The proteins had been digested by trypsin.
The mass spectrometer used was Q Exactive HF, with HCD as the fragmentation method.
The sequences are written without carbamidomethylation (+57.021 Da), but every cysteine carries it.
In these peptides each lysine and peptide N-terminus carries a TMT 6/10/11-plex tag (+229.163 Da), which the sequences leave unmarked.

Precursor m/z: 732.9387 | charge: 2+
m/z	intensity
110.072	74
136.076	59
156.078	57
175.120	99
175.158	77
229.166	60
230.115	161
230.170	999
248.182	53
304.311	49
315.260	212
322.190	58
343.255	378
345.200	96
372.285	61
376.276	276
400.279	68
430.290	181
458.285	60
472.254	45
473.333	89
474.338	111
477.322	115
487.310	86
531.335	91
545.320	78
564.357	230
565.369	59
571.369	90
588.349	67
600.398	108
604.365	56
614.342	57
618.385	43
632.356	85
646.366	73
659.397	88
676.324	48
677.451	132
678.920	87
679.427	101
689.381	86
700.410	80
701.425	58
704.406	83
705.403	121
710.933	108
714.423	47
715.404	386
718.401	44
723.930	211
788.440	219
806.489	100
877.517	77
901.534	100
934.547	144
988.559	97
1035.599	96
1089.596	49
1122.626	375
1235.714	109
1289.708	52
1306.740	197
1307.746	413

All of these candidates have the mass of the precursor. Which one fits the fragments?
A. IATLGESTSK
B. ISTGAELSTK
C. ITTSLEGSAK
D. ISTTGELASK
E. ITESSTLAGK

B, i.e. ISTGAELSTK.

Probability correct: 0.99
Peaks accounted for: 230.115 [internal TGA] | 230.170 [tag ion] | 315.260 [a1] | 343.255 [b1] | 376.276 [y1] | 430.290 [b2] | 477.322 [y2] | 531.335 [b3] | 564.357 [y3] | 588.349 [b4] | 659.397 [b5] | 677.451 [y4] | 723.930 [p-18^2] | 788.440 [b6] | 806.489 [y5] | 877.517 [y6] | 901.534 [b7] | 934.547 [y7] | 988.559 [b8] | 1035.599 [y8] | 1089.596 [b9] | 1122.626 [y9]